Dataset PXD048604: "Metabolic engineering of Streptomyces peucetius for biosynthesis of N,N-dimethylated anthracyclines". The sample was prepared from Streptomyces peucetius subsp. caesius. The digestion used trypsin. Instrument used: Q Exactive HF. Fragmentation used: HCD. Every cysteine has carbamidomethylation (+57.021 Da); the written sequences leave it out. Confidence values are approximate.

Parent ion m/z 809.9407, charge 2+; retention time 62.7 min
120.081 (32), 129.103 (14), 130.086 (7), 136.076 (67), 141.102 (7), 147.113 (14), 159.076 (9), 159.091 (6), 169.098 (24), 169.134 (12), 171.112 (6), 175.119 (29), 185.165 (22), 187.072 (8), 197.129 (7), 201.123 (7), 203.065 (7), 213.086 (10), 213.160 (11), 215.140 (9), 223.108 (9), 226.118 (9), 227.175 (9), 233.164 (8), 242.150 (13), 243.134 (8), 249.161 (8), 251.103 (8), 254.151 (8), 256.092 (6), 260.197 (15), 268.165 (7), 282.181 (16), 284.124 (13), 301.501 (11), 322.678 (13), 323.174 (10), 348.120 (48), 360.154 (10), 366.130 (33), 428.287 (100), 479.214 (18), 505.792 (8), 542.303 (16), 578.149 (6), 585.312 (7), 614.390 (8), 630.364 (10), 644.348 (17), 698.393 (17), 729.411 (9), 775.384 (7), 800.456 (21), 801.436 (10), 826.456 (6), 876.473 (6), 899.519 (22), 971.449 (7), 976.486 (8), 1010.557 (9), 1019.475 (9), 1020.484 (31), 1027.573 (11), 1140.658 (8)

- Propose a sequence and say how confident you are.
    DSYLLQVADSVPALK [high, 99%]

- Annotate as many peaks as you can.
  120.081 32 none
129.103 14 y1-H2O
130.086 7 y1-NH3
136.076 67 immonium Y
141.102 7 PA-CO internal
147.113 14 y1
159.076 9 AD-CO internal
159.091 6 none
169.098 24 PA internal
169.134 12 VP-CO internal
171.112 6 VA internal
175.119 29 none
185.165 22 none
187.072 8 AD internal
197.129 7 VP internal
201.123 7 none
203.065 7 b2
213.086 10 none
213.160 11 none
215.140 9 none
223.108 9 SY-CO internal
226.118 9 none
227.175 9 LL internal
233.164 8 none
242.150 13 LQ internal
243.134 8 none
249.161 8 none
251.103 8 SY internal
254.151 8 none
256.092 6 none
260.197 15 y2
268.165 7 VPA internal
282.181 16 PAL internal
284.124 13 none
301.501 11 none
322.678 13 none
323.174 10 none
348.120 48 b3-H2O
360.154 10 none
366.130 33 b3
428.287 100 y4
479.214 18 b4
505.792 8 none
542.303 16 none
578.149 6 none
585.312 7 none
614.390 8 y6
630.364 10 none
644.348 17 none
698.393 17 none
729.411 9 y7
775.384 7 none
800.456 21 y8
801.436 10 p-NH3(2+)
826.456 6 none
876.473 6 none
899.519 22 y9
971.449 7 none
976.486 8 none
1010.557 9 y10-NH3
1019.475 9 none
1020.484 31 none
1027.573 11 y10
1140.658 8 y11